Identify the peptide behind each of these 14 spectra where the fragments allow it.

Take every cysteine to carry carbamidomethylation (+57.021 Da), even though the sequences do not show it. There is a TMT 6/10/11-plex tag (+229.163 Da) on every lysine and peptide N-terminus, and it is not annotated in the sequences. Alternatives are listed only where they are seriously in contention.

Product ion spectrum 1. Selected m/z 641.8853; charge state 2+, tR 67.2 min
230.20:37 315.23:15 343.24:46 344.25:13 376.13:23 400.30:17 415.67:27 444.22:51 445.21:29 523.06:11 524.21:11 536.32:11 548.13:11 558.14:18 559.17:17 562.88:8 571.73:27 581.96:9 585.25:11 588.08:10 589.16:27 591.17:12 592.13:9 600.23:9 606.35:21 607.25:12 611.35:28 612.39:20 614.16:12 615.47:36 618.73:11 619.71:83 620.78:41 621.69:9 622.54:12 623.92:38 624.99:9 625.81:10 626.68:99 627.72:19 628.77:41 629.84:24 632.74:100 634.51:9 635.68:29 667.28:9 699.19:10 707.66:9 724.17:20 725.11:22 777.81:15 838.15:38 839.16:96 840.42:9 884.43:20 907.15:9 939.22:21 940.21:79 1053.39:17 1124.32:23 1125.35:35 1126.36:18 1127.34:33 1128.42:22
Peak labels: nothing assigned
Peptide call: no peptide assigned
Precursor neutral mass: 1281.756 Da

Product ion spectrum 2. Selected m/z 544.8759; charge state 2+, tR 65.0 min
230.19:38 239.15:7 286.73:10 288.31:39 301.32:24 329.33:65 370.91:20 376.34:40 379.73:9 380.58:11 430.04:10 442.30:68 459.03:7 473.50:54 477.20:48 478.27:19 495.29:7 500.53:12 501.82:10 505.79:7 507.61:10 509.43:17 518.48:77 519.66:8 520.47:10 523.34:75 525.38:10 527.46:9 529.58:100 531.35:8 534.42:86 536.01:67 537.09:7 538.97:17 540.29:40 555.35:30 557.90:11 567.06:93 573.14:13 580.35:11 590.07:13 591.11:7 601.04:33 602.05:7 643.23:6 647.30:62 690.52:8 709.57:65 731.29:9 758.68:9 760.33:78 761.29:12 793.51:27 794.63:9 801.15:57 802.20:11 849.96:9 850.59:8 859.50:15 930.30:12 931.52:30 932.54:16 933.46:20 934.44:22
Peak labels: nothing assigned
Peptide call: unknown
Precursor neutral mass: 1087.737 Da

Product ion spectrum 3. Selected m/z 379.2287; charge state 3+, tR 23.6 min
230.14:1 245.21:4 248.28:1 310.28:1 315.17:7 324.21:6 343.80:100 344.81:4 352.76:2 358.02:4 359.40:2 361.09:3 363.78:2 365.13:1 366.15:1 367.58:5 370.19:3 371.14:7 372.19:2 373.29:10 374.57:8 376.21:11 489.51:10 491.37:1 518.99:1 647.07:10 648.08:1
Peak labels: nothing assigned
Peptide call: no peptide assigned
Precursor neutral mass: 1134.664 Da

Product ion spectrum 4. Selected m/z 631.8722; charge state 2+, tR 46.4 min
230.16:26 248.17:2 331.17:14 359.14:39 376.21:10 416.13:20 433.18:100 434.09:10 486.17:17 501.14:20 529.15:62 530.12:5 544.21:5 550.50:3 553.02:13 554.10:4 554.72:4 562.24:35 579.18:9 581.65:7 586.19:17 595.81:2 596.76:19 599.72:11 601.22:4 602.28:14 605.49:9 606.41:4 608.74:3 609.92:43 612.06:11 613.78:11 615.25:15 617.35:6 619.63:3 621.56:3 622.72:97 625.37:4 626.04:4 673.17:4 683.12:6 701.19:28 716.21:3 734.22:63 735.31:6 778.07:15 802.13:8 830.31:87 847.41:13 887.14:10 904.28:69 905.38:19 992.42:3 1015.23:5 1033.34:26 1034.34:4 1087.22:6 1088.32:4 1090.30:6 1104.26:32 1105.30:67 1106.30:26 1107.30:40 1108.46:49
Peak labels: y1 = 376.21; y2 = 433.18; y3 = 562.24; y5 = 734.22; y6 = 847.41; y7 = 904.28; b1 = 359.14; b2 = 416.13; b3 = 529.15; b5 = 701.19; b6 = 830.31; y3-18 = 544.21; y4-18 = 615.25; y5-18 = 716.21; a1 = 331.17; a3 = 501.14; a4 = 602.28; precursor-18(2+) = 622.72; y2 isotope = 434.09; b3 isotope = 530.12; y5 isotope = 735.31; y7 isotope = 905.38
Peptide call: EGLTAEGK
Conf.: probable
Next best: none
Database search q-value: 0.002 | Source protein: Protein OS-9 (Os9, Q8K2C7) | Protein's organism: Mus musculus | Precursor neutral mass: 1261.730 Da

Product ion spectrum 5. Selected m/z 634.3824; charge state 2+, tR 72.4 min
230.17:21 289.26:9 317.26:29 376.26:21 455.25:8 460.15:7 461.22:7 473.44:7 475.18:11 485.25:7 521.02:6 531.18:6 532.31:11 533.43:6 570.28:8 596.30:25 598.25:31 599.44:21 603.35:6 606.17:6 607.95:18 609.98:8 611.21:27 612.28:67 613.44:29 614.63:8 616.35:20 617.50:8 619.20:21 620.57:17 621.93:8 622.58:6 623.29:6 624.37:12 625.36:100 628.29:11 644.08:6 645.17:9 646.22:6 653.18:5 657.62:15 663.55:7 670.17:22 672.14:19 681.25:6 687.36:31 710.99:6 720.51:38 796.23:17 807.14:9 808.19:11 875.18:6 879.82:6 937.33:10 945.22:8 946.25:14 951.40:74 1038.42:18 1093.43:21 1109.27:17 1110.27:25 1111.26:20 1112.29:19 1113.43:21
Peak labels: y6 = 670.17; y9 = 951.40; b1 = 317.26; b3 = 485.25; b4 = 598.25; b6 = 796.23; b9 = 1093.43; y6-17 = 653.18; a4 = 570.28; precursor-18(2+) = 625.36
Peptide call: SPALPTPLSR
Conf.: possible
Next best: none
Precursor neutral mass: 1266.750 Da

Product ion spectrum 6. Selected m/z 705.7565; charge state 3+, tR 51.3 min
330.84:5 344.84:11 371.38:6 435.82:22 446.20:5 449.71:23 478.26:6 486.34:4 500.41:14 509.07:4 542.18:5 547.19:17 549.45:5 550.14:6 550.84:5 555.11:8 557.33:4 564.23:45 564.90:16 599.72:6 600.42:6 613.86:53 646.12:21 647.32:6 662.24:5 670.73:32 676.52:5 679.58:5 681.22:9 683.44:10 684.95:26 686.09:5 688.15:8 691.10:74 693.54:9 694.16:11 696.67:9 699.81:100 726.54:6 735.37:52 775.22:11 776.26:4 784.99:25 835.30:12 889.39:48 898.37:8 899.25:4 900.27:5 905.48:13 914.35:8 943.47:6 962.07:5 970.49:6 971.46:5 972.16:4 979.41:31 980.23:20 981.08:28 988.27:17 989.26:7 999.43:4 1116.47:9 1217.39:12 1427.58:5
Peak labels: nothing assigned
Peptide call: none found
Precursor neutral mass: 2114.248 Da

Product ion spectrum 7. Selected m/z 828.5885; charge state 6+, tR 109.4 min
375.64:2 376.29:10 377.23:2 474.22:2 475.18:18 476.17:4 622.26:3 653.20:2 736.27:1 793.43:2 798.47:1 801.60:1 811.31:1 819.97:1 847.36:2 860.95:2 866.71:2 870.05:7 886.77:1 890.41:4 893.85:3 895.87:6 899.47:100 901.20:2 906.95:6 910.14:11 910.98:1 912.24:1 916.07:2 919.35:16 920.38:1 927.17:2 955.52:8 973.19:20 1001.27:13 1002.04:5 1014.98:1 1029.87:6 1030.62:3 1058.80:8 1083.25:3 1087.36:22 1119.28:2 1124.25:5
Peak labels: nothing assigned
Peptide call: not identified
Precursor neutral mass: 4965.487 Da

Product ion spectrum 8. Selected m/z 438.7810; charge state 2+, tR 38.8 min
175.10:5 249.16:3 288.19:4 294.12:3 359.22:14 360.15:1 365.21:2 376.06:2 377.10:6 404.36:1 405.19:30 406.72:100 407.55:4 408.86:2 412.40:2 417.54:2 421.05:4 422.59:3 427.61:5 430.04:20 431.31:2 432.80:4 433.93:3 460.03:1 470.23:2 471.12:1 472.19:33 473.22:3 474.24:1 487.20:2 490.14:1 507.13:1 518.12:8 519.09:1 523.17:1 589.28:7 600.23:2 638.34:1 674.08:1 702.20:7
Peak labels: nothing assigned
Peptide call: unidentified
Precursor neutral mass: 875.547 Da

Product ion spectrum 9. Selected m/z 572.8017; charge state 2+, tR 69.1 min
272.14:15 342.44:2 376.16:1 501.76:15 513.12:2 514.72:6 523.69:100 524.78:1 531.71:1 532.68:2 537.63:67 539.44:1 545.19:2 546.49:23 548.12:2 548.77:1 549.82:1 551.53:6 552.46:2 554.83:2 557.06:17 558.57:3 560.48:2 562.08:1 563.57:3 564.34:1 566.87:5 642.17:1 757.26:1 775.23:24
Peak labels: y2 = 272.14; b5-98 = 775.23; precursor-98(2+) = 523.69
Peptide call: YVLTS[Phospho]PR
Conf.: unlikely
Next best: none
Precursor neutral mass: 1143.589 Da

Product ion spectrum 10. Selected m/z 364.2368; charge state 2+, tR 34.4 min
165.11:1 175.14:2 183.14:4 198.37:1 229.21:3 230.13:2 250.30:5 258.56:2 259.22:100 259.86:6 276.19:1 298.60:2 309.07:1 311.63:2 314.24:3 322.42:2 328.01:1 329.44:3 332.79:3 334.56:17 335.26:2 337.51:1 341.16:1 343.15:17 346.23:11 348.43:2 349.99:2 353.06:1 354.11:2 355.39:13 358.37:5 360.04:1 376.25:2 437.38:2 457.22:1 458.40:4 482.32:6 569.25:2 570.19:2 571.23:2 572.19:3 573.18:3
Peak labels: nothing assigned
Peptide call: unidentified
Precursor neutral mass: 726.459 Da

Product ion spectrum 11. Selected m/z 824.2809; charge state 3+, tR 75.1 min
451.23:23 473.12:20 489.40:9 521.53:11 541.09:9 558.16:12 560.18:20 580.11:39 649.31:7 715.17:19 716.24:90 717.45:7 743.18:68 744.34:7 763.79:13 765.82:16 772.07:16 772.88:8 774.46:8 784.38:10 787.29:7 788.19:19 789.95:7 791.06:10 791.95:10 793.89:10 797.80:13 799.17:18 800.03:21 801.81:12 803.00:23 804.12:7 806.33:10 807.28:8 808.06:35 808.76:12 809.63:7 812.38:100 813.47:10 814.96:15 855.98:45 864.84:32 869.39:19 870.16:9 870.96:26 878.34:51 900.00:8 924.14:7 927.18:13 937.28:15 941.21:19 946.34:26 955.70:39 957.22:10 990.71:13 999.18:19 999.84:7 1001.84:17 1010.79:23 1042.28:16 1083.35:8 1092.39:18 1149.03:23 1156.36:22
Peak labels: nothing assigned
Peptide call: unknown
Precursor neutral mass: 2469.821 Da

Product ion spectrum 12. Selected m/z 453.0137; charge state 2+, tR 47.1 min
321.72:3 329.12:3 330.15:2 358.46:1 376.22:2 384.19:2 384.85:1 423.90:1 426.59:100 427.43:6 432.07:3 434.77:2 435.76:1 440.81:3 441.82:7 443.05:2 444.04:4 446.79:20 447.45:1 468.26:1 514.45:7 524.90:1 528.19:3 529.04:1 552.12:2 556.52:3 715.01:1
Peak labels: nothing assigned
Peptide call: none found
Precursor neutral mass: 904.013 Da

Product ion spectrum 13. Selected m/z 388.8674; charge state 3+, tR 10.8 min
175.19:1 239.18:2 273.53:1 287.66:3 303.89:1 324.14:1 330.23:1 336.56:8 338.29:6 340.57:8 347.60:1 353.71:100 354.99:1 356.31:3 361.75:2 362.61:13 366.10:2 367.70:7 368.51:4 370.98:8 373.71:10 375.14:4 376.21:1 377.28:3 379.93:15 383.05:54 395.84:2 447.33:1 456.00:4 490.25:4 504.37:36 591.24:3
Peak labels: nothing assigned
Peptide call: no peptide assigned
Precursor neutral mass: 1163.580 Da

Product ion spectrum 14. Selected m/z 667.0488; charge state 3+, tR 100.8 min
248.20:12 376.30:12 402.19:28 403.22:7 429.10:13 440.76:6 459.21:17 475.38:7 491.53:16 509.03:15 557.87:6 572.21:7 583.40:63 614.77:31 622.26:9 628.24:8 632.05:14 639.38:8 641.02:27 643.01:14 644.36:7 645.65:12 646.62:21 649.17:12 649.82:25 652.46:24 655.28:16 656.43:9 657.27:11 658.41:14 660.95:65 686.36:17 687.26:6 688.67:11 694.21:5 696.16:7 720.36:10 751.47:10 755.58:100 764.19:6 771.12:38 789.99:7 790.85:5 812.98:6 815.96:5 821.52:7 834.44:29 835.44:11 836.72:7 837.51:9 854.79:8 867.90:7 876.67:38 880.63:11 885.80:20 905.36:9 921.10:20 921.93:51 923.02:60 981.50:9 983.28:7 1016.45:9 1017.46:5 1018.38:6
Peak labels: nothing assigned
Peptide call: no confident match
Precursor neutral mass: 1998.125 Da

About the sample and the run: Sampled organism(s): Mus musculus. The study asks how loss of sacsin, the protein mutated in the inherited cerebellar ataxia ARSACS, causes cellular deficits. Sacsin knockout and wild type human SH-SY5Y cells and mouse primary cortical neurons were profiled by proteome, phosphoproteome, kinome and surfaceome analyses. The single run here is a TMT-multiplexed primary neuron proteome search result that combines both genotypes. The enzyme used for digestion was trypsin. These are CID spectra. MS2 resolution: low (0.5 m/z tolerance).